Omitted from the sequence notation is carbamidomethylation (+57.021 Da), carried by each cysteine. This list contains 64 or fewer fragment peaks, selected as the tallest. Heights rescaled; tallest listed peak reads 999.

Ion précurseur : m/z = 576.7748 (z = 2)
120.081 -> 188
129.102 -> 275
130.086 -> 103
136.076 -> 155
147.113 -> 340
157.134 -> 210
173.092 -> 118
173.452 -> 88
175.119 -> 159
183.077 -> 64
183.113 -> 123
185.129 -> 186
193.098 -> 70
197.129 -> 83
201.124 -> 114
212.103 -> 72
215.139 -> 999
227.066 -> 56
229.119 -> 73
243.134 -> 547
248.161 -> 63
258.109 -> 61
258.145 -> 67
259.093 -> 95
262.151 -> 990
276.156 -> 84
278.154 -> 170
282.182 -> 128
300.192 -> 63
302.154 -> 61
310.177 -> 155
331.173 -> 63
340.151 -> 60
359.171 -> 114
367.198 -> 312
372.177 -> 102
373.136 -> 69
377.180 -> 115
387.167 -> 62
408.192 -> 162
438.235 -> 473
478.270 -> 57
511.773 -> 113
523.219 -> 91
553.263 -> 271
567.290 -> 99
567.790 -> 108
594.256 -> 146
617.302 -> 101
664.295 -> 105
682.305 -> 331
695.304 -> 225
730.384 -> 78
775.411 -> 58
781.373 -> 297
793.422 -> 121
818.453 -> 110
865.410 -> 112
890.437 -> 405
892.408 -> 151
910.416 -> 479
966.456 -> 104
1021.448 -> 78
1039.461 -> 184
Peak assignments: y1+ = 147.113; y2+ = 310.177; y3+ = 367.198; y4+ = 438.235; y5+ = 553.263; y6+ = 682.305; y7+ = 781.373; y8+ = 910.416; y9+ = 1039.461; b2+ = 243.134; b3+ = 372.177; y1-H2O+ = 129.102; y1-NH3+ = 130.086; y6-H2O+ = 664.295; y8-H2O+ = 892.408; y9-H2O+ = 1021.448; a2+ = 215.139; internal-EV-CO = 201.124; internal-EV = 229.119; internal-EE = 259.093; internal-EDAG = 373.136; Y immonium = 136.076
Interpretation: LEEVEDAGYK [secure, 99%]
Chemical formula: C50H77N11O20
Precursor mass error: +0.4 ppm
Explained intensity: 50%
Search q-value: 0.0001
Source protein: Trigger factor (tig, Q8R5Z2)
Location: 149-158
Organism: Fusobacterium nucleatum
Precursor neutral mass: 1151.535 Da

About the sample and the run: Organism(s): Fusobacterium nucleatum subsp. nucleatum ATCC 23726. The proteins underwent trypsin digestion. Which instrument and fragmentation? Orbitrap Fusion and HCD.